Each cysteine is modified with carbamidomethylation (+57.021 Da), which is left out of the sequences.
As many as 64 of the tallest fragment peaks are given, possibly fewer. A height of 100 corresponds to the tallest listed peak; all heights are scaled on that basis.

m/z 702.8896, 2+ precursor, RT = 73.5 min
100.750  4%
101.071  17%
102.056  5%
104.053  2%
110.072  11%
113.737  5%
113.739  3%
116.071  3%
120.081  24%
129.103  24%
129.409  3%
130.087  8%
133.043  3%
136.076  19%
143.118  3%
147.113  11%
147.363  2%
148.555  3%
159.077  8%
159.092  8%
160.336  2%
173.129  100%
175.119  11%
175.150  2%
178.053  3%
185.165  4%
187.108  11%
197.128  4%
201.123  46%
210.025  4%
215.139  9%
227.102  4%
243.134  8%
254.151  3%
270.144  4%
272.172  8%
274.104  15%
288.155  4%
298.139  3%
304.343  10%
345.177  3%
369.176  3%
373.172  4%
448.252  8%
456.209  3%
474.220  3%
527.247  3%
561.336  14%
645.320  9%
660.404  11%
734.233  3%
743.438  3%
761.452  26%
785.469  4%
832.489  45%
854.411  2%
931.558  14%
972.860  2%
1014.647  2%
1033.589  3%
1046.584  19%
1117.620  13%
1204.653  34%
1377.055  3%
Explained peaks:
y1 +R	175.119
y4 +SVS	448.252
y5 +L	561.336
y6 +V	660.404
y7 +T	761.452
y8 +A	832.489
y9 +V	931.558
y10 +D	1046.584
y11 +A	1117.620
y12 +S	1204.653
b2 +TV	201.123
b3 +S	288.155
b5 +AD	474.220
y7-H2O	743.438
b3-H2O	270.144
b5-H2O	456.209
a2	173.129
int. SA	159.077
int. VS	187.108
int. SAD	274.104
int. VSAD	373.172
Leading candidate: TVSADVATVLSVSR
Confidence in the match: 99%
Runners-up: none
Modified residues: none | Calculated mass: 1403.7620 Da | Intensity explained: 61% | Bond coverage: 10 of 13 | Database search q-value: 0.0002

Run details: Proteins were digested with trypsin. Source instrument: Q Exactive.